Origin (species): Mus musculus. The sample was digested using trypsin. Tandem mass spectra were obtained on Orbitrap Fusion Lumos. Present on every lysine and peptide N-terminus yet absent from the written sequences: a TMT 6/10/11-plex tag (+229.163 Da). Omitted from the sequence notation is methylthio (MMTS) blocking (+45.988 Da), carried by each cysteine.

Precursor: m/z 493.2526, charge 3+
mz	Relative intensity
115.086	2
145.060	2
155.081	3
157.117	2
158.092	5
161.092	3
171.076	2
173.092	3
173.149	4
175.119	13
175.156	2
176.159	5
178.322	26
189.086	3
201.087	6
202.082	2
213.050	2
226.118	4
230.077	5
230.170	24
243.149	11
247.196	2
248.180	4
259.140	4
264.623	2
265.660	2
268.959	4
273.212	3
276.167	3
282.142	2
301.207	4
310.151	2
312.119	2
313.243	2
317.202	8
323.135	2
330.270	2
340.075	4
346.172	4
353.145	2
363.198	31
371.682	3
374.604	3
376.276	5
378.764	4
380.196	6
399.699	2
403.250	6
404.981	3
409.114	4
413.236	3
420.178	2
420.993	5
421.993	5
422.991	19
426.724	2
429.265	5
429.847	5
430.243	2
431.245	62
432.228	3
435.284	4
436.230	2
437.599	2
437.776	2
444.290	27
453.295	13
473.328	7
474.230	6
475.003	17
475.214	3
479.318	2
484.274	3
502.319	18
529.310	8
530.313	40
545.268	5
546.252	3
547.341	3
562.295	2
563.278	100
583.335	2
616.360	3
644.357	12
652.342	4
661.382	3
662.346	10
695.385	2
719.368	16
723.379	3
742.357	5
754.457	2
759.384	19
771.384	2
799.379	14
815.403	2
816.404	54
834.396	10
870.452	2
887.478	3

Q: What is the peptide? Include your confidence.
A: SNVNDGVAQ(deam)STR [high, 99%]

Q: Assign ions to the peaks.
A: 563.278 y5; 431.245 b2; 816.404 b6; 530.313 b3; 363.198 y3; 230.170 cleaved tag; 759.384 b5; 502.319 a3; 719.368 y7; 799.379 b6-NH3; 175.119 y1; 644.357 b4; 662.346 y6; 834.396 y8; 317.202 b1; 474.230 y4-H2O; 201.087 AQ(deam) internal; 403.250 a2; 158.092 y1-NH3; 545.268 y5-H2O; 742.357 b5-NH3; 230.077 ND internal; 259.140 y2-NH3; 346.172 y3-NH3; 173.092 AQ(deam)-CO internal; 276.167 y2; 616.360 a4; 546.252 y5-NH3; 475.214 y4-NH3; 413.236 b2-H2O; 189.086 ST internal; 161.092 ST-CO internal; 171.076 ST-H2O internal; 282.142 y5(2+); 202.082 ND-CO internal

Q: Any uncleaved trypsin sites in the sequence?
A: The peptide contains none.